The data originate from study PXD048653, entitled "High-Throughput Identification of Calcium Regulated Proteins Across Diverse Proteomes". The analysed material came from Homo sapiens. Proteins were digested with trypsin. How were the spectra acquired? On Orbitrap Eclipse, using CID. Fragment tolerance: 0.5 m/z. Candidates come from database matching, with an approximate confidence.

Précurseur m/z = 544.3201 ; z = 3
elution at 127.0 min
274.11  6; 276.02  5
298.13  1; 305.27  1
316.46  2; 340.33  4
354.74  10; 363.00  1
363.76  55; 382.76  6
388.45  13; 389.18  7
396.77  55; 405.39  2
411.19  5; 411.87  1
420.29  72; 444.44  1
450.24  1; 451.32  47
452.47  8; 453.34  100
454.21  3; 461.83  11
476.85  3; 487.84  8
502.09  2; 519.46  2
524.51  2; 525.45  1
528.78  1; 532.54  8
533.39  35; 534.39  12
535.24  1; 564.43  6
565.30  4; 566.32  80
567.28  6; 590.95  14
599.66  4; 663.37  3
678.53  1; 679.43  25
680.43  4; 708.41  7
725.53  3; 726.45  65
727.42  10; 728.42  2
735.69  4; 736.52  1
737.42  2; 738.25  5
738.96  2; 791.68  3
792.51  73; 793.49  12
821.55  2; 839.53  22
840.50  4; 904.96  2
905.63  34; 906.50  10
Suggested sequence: (tmtpro)-LNFILC(cam)DK(tmtpro)
How sure: 99%
Mods: a TMTpro tag on the N-terminus, carbamidomethylation on C6 and a TMTpro tag on K8 | Chemical formula: C62[13C]14H125N13[15N]4O19S | Mass error: -1.5 ppm | Bonds covered: 5 of 7 | Protein: Checkpoint protein HUS1 (HUS1, O60921) | Protein positions: 39-46 | Neutral mass: 1629.938 Da | Stretches of unproven order: L1-F3
Fragment annotation:
363.76	y_3++
396.77	b_4++
420.29	y_4++
451.32	y_1
452.47	y_1 iso1
453.34	b_5++
476.85	y_5++
533.39	b_6++
566.32	y_2
567.28	y_2 iso1
590.95	b_7++
679.43	b_3
680.43	b_3 iso1
708.41	y_3-H2O
726.45	y_3
727.42	y_3 iso1
792.51	b_4
793.49	b_4 iso1
839.53	y_4
840.50	y_4 iso1
905.63	b_5
906.50	b_5 iso1